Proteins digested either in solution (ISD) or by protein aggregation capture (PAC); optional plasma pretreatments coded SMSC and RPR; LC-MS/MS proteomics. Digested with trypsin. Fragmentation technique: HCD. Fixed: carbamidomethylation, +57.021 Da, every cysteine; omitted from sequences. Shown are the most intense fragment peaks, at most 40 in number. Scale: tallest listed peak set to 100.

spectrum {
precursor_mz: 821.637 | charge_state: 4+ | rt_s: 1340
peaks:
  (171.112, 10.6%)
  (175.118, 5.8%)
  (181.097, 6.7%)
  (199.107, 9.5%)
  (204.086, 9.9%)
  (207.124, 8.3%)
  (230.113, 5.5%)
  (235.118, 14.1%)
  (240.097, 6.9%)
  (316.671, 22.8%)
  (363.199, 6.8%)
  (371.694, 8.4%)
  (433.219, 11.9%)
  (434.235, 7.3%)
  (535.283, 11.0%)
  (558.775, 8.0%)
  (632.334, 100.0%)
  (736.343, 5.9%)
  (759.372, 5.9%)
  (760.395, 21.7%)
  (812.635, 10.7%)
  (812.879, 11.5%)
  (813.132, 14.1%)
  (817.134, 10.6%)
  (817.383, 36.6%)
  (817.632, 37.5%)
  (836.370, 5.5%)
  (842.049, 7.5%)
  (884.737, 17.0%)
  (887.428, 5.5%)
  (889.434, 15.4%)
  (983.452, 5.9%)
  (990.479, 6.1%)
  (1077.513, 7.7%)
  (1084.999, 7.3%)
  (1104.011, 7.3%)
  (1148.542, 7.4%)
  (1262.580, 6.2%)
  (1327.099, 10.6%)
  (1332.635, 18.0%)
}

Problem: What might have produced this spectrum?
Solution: PTPHPTGAQTQTTFTTHM[Oxidation]PSASTEQPTATSR (prob. 95%)

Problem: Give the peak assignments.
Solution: 632.334 (y6); 817.632 (precursor-NH3++++ 13C); 817.383 (precursor-NH3++++); 316.671 (y6++); 760.395 (y7); 1332.635 (y13); 884.737 (b25+++); 889.434 (y8); 235.118 (internal-PH); 433.219 (b4); 535.283 (y5); 1327.099 (y25++); 817.134 (precursor-H2O++++); 171.112 (a2); 199.107 (b2); 371.694 (y7-H2O++); 207.124 (internal-PH-CO); 558.775 (b11++); 1077.513 (y10); 842.049 (b24+++); 1148.542 (y11); 1104.011 (b21++); 434.235 (y4); 363.199 (y3); 181.097 (b2-H2O); 1262.580 (b24++); 990.479 (y9); 759.372 (b8); 736.343 (b21+++); 983.452 (y18++); 175.118 (y1); 230.113 (internal-QT); 887.428 (b9)

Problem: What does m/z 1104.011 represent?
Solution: m/z 1104.011 represents b21++, namely the first 21 residues (PTPHPTGAQTQTTFTTHMPSA), charge 2+.

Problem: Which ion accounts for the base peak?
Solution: The peak at m/z 632.334 is assigned to y6, which represents the last 6 residues (PTATSR), charge 1+.

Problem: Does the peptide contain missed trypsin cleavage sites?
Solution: There are none.

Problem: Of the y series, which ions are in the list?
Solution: y1, y3, y4, y5, y6, y7, y8, y9, y10, y11, y13, y18 and y25.